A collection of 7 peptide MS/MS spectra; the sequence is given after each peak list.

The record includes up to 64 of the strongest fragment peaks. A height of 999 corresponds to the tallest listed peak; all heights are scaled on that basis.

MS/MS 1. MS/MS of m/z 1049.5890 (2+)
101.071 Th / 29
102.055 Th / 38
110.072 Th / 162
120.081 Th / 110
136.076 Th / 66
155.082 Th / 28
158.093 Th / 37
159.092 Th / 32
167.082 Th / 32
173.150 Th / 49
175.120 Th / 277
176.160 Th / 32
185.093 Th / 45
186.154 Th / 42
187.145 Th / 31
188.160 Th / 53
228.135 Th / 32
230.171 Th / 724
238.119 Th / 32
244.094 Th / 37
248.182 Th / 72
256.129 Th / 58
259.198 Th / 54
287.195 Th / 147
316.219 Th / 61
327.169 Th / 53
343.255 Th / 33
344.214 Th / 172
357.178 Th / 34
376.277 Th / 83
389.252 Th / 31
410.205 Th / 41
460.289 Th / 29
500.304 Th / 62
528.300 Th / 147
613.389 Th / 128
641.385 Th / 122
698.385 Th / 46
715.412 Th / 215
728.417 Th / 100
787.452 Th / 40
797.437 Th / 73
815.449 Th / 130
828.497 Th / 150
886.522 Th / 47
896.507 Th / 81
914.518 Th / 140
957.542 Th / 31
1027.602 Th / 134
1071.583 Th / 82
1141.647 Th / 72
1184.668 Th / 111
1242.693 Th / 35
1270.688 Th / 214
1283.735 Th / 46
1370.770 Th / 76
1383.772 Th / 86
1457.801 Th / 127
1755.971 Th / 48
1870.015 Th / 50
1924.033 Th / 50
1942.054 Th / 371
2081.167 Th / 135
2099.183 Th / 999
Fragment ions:
175.120 → y1+ +R
389.252 → y3+ +TL
460.289 → y4+ +A
715.412 → y7+ +PSA
828.497 → y8+ +L
957.542 → y9+ +E
1071.583 → y10+ +N
1184.668 → y11+ +L
1283.735 → y12+ +V
1370.770 → y13+ +S
1457.801 → y14+ +S
287.195 → b1+ +[+229.1629]-G
344.214 → b2+ +G
528.300 → b4+ +PS
641.385 → b5+ +L
728.417 → b6+ +S
815.449 → b7+ +S
914.518 → b8+ +V
1027.602 → b9+ +L
1141.647 → b10+ +N
1270.688 → b11+ +E
1383.772 → b12+ +L
158.093 → y1-NH3+
698.385 → y7-NH3+
797.437 → b7-H2O+
896.507 → b8-H2O+
259.198 → a1+
316.219 → a2+
500.304 → a4+
613.389 → a5+
787.452 → a7+
886.522 → a8+
1242.693 → a11+
155.082 → int(GP)
167.082 → int(PS-H2O)
185.093 → int(PS)
228.135 → int(LN)
238.119 → int(PSA-H2O)
244.094 → int(NE)
256.129 → int(PSA)
327.169 → int(PSAA)
357.178 → int(LNE)
102.055 → Imm-E
230.171 → intact tag
Candidate: [+229.1629]-GGPSLSSVLNELPSAATLR [99%]
Modifications: a TMT 6/10/11-plex tag on the N-terminus
Formula: C88[13C]4H157N24[15N]O30
Calculated mass: 2097.1633 Da
Bonds covered: 14 of 18

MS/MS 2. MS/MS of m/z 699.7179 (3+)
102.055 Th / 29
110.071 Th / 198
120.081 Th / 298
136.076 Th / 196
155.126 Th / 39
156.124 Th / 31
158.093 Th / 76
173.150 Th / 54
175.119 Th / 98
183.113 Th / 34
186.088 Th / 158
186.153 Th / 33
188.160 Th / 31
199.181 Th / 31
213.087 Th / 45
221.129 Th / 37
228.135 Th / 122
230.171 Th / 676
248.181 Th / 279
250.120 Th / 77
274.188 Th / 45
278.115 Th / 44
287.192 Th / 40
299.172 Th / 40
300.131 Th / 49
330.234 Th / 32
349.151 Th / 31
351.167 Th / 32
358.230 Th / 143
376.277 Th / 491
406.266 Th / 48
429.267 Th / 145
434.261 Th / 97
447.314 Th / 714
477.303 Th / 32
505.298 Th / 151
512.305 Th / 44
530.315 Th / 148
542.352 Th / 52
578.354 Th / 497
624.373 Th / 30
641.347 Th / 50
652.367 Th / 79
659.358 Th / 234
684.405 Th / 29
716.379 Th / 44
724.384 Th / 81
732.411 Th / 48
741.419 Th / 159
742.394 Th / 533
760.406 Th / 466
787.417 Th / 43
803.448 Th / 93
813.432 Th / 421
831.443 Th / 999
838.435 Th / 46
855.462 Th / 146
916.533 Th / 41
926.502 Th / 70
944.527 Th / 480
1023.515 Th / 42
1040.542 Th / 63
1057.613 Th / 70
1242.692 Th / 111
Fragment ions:
376.277 → y1+ +K[+229.1629]
447.314 → y2+ +A
578.354 → y3+ +M
741.419 → y4+ +Y
855.462 → y5+ +N
926.502 → y6+ +A
1040.542 → y7+ +N
358.230 → b1+ +[+229.1629]-Q
429.267 → b2+ +A
530.315 → b3+ +T
659.358 → b4+ +E
760.406 → b5+ +T
831.443 → b6+ +A
944.527 → b7+ +I
1057.613 → b8+ +L
1242.692 → b10+ +NA
838.435 → y5-NH3+
1023.515 → y7-NH3+
512.305 → b3-H2O+
641.347 → b4-H2O+
742.394 → b5-H2O+
813.432 → b6-H2O+
330.234 → a1+
732.411 → a5+
803.448 → a6+
916.533 → a7+
158.093 → int(NA-CO)
186.088 → int(NA)
228.135 → int(LN)
250.120 → int(NY-CO)
278.115 → int(NY)
299.172 → int(LNA)
300.131 → int(NAN)
349.151 → int(ANY)
102.055 → Imm-E
136.076 → Imm-Y
230.171 → intact tag
Candidate: [+229.1629]-QATETAILNANYMAK[+229.1629] [99%]
Modifications: a TMT 6/10/11-plex tag on the N-terminus and a TMT 6/10/11-plex tag on K15
Formula: C86[13C]8H155N21[15N]2O28S
Calculated mass: 2096.1342 Da
Bonds covered: 14 of 14

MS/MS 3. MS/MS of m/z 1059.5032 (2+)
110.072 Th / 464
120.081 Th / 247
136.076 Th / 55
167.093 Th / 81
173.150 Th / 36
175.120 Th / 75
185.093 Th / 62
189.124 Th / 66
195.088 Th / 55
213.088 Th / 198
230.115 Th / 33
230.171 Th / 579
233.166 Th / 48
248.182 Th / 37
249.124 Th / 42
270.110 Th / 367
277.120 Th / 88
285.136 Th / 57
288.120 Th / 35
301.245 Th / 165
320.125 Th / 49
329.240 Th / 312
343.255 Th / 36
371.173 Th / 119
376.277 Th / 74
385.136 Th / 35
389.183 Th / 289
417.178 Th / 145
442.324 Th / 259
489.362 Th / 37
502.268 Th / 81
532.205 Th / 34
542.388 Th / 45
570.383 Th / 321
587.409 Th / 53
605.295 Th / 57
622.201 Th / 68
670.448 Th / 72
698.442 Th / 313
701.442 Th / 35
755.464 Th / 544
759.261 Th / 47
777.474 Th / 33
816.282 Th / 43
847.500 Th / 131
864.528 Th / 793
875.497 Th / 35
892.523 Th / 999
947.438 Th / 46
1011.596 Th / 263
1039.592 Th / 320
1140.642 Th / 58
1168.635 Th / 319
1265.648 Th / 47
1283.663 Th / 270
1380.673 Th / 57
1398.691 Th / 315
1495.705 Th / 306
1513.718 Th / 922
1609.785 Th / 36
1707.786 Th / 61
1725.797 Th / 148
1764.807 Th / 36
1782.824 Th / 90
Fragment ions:
189.124 → y2+ +LG
605.295 → y6+
329.240 → b1+ +[+229.1629]-V
442.324 → b2+ +L
570.383 → b3+ +Q
698.442 → b4+ +Q
755.464 → b5+ +G
892.523 → b6+ +H
1039.592 → b7+ +F
1168.635 → b8+ +E
1283.663 → b9+ +D
1398.691 → b10+ +D
1513.718 → b11+ +D
1725.797 → b13+ +PD
1782.824 → b14+ +G
875.497 → b6-NH3+
1265.648 → b9-H2O+
1380.673 → b10-H2O+
1495.705 → b11-H2O+
1707.786 → b13-H2O+
1764.807 → b14-H2O+
301.245 → a1+
542.388 → a3+
670.448 → a4+
864.528 → a6+
1011.596 → a7+
1140.642 → a8+
167.093 → int(GH-CO)
185.093 → int(DP-CO)
195.088 → int(GH)
213.088 → int(DP)
249.124 → int(FE-CO)
270.110 → int(PDG)
277.120 → int(FE)
285.136 → int(HF)
320.125 → int(DGF)
385.136 → int(DPDG)
417.178 → int(PDGF)
110.072 → Imm-H
120.081 → Imm-F
230.171 → intact tag
Candidate: [+229.1629]-VLQQGHFEDDDPDGFLG [99%]
Modifications: a TMT 6/10/11-plex tag on the N-terminus
Formula: C91[13C]4H137N22[15N]O32
Calculated mass: 2116.9905 Da
Bonds covered: 14 of 16

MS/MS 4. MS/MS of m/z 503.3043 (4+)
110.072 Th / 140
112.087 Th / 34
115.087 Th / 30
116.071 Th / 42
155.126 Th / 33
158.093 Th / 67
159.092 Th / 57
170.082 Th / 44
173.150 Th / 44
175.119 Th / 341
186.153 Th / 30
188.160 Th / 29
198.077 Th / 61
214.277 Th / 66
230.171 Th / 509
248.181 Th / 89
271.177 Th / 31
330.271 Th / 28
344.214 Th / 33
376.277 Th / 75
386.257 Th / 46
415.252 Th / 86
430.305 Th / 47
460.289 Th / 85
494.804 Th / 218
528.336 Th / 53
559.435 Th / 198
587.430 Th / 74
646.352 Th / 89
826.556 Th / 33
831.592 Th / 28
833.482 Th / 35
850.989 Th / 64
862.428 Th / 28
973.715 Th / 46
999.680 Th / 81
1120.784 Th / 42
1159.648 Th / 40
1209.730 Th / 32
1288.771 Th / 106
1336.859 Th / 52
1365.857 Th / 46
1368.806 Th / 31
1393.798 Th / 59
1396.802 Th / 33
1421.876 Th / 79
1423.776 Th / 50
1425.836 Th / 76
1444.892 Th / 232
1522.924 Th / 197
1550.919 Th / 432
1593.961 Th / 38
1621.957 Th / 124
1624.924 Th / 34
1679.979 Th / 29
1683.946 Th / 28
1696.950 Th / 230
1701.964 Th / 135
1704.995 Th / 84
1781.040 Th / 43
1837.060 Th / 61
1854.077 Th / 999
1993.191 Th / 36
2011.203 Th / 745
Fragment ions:
175.119 → y1+ +R
460.289 → y4+ +ATL
646.352 → y6+ +GE
862.428 → y8+ +SE
1423.776 → y11+ +GK[+229.1629]F
587.430 → b1+ +[+229.1629]-K[+229.1629]
1421.876 → b7+
1550.919 → b8+ +E
1621.957 → b9+ +A
158.093 → y1-NH3+
271.177 → y2-NH3+
1704.995 → b10-H2O+
559.435 → a1+
973.715 → a3+
1522.924 → a8+
1593.961 → a9+
112.087 → Imm-R-NH3
230.171 → intact tag
Candidate: [+229.1629]-K[+229.1629]GK[+229.1629]FSEGEATLR [99%]
Modifications: a TMT 6/10/11-plex tag on the N-terminus, a TMT 6/10/11-plex tag on K1 and a TMT 6/10/11-plex tag on K3
Formula: C81[13C]12H155N20[15N]3O25
Calculated mass: 2009.1878 Da
Bonds covered: 7 of 11

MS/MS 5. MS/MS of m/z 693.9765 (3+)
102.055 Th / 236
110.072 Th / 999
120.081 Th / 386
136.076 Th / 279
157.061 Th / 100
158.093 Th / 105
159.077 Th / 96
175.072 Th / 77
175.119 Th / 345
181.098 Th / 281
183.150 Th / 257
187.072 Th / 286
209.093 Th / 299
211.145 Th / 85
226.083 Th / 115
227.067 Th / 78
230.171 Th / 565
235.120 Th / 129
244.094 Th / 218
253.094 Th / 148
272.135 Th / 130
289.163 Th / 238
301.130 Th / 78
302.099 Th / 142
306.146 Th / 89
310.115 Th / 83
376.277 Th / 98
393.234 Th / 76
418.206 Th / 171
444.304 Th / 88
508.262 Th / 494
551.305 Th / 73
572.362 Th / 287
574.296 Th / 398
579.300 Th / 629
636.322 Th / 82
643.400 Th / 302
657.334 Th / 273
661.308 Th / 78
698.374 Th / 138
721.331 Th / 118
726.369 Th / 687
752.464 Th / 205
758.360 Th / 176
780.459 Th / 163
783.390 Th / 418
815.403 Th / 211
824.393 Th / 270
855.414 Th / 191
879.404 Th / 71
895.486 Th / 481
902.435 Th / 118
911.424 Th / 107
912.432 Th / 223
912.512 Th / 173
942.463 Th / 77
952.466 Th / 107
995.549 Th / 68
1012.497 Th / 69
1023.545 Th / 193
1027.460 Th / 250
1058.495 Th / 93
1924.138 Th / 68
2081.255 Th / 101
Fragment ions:
175.119 → y1+ +R
289.163 → y2+ +N
418.206 → y3+ +E
574.296 → y5+ +GV
721.331 → y6+ +M[+15.9949]
879.404 → y8+ +SA
393.234 → b1+ +[+229.1629]-Y
508.262 → b2+ +D
579.300 → b3+ +A
726.369 → b4+ +F
783.390 → b5+ +G
912.432 → b6+ +E
1027.460 → b7+ +D
158.093 → y1-NH3+
272.135 → y2-NH3+
657.334 → y6-CH4SO+
815.403 → y8-CH4SO+
902.435 → y9-CH4SO+
551.305 → a3+
698.374 → a4+
302.099 → int(GED)
102.055 → Imm-E
120.081 → Imm-F
136.076 → Imm-Y
230.171 → intact tag
Candidate: [+229.1629]-YDAFGEDSSSAM[+15.9949]GVENR [99%]
Modifications: a TMT 6/10/11-plex tag on the N-terminus and oxidation on M12
Formula: C83[13C]4H131N22[15N]O34S
Calculated mass: 2078.9054 Da
Bonds covered: 13 of 16

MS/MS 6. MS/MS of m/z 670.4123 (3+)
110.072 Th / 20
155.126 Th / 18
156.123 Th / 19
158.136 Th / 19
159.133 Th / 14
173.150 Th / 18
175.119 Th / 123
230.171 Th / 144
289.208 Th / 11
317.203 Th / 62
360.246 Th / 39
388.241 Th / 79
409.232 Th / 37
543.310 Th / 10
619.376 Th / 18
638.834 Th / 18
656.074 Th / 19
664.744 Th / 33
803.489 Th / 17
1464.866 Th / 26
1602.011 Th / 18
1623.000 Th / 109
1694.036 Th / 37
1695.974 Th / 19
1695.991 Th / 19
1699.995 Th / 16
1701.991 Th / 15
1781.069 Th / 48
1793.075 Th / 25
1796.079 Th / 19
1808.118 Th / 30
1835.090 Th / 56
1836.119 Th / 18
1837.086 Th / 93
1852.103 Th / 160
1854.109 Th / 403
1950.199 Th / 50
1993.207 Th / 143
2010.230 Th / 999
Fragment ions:
175.119 → y1+ +R
409.232 → y3+ +PH
317.203 → b1+ +[+229.1629]-S
388.241 → b2+ +A
289.208 → a1+
360.246 → a2+
664.744 → p-NH3+++
110.072 → Imm-H
230.171 → intact tag
Candidate: [+229.1629]-SAPSTGGVK[+229.1629]K[+229.1629]PHR [90%]
Modifications: a TMT 6/10/11-plex tag on the N-terminus, a TMT 6/10/11-plex tag on K9 and a TMT 6/10/11-plex tag on K10
Formula: C80[13C]12H156N23[15N]3O23
Calculated mass: 2008.2150 Da
Bonds covered: 4 of 12

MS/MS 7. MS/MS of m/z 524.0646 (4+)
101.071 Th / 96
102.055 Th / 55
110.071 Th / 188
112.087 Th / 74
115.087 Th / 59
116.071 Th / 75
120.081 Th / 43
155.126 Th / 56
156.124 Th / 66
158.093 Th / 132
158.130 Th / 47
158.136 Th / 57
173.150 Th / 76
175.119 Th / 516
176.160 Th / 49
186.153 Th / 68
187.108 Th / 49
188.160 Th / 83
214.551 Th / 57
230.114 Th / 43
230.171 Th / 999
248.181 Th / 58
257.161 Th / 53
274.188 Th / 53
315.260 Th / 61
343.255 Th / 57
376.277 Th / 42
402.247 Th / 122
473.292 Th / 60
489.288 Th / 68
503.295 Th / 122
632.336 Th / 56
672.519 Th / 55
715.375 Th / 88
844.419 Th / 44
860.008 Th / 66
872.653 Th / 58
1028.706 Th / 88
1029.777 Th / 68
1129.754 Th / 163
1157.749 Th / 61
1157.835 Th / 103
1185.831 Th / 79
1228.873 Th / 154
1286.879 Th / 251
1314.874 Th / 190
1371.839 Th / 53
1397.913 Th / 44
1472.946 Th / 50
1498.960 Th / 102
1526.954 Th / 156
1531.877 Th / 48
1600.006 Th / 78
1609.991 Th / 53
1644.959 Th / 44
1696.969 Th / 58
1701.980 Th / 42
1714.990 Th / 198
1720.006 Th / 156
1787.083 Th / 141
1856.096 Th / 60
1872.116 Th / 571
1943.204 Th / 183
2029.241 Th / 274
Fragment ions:
175.119 → y1+ +R
274.188 → y2+ +V
402.247 → y3+ +Q
503.295 → y4+ +T
632.336 → y5+ +E
343.255 → b1+ +[+229.1629]-L
1185.831 → b4+ +K[+229.1629]K[+229.1629]Q
1314.874 → b5+ +E
158.093 → y1-NH3+
257.161 → y2-NH3+
715.375 → y6-CH4SO+
844.419 → y7-CH4SO+
1397.913 → b6-CH4SO+
1526.954 → b7-CH4SO+
315.260 → a1+
672.519 → a2+
1029.777 → a3+
1157.835 → a4+
1286.879 → a5+
101.071 → Imm-Q
102.055 → Imm-E
112.087 → Imm-R-NH3
230.171 → intact tag
Candidate: [+229.1629]-LK[+229.1629]K[+229.1629]QEM[+15.9949]ETQVR [99%]
Modifications: a TMT 6/10/11-plex tag on the N-terminus, a TMT 6/10/11-plex tag on K2, a TMT 6/10/11-plex tag on K3 and oxidation on M6
Formula: C82[13C]12H164N21[15N]3O26S
Calculated mass: 2092.2283 Da
Bonds covered: 8 of 10

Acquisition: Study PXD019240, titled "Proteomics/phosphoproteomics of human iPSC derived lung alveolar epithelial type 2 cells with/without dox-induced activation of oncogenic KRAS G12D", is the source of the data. The origin of the sample is Homo sapiens. Cleaved with trypsin. Which instrument? Q Exactive HF-X. Multiply charged fragments may be listed at their singly charged m/z, since the data were charge-deconvoluted.